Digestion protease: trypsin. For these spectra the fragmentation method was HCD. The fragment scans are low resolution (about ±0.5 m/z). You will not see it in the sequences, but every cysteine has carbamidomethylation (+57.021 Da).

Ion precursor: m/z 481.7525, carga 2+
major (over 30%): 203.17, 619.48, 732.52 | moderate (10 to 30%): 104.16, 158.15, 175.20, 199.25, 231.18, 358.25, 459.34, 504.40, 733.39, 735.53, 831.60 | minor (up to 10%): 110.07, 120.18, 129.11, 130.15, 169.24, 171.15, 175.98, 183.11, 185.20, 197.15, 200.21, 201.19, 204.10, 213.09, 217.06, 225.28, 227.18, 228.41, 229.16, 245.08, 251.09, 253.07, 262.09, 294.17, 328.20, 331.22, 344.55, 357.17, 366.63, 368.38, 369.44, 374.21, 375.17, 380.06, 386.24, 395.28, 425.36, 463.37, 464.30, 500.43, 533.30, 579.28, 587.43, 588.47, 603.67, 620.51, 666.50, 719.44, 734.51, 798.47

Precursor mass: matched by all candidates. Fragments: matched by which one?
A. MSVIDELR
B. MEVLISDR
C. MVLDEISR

C = MVLDEISR. Number of matched b and y ions: 2 for A, 3 for B and 13 for C.

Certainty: firm
Fragment matches: y1-NH3 158.15; y1 175.20; a2 203.17; b2 231.18; y3 375.17; b4 459.34; y4 504.40; y5 619.48; y5 13C 620.51; y6 732.52; y6 13C 733.39; y7 831.60